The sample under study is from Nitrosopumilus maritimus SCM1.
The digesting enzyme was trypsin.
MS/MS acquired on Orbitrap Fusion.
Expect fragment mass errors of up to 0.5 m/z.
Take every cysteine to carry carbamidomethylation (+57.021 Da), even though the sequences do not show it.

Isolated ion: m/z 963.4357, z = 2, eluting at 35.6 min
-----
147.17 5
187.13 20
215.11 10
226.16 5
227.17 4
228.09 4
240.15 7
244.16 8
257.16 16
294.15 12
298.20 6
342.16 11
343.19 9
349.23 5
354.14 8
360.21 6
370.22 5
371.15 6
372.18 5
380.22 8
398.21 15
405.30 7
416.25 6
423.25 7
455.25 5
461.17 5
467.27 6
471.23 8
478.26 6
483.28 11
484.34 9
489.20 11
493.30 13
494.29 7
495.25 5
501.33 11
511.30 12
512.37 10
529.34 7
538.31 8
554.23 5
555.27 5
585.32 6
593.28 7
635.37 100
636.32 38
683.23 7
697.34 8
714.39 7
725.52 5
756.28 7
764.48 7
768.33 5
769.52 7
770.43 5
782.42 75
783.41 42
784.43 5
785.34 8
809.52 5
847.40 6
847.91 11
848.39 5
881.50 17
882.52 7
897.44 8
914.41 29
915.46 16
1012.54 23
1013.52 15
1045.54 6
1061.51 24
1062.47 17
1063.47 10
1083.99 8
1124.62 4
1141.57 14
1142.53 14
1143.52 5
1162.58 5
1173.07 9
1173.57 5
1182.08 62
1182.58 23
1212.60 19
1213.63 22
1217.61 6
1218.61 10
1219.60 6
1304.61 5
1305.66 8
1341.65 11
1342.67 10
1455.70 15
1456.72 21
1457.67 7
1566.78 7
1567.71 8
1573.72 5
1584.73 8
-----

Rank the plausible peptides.
DVQQNEAEMVFPDEFK
Assignment confidence: 0.99
Competing matches: none in contention

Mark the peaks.
ion	m/z
y1	147.17
a2	187.13
b2	215.11
y2	294.15
b3	343.19
y3-H2O	405.30
y3	423.25
b4	471.23
y4	538.31
b5	585.32
y5	635.37
y5 13C	636.32
b6-NH3	697.34
b6	714.39
y6-H2O	764.48
b7-NH3	768.33
y6	782.42
y6 13C	783.41
b7	785.34
y7	881.50
y7 13C	882.52
b8-NH3	897.44
b8	914.41
b8 13C	915.46
y8	1012.54
y8 13C	1013.52
b9	1045.54
y9-NH3	1124.62
y9	1141.57
y10	1212.60
y11	1341.65
y11 13C	1342.67
y12	1455.70
y13-NH3	1566.78
y13-NH3 13C	1567.71

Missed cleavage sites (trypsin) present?
Count: 0.

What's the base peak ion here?
m/z 635.37 = y5; the last 5 residues (PDEFK), charge 1+.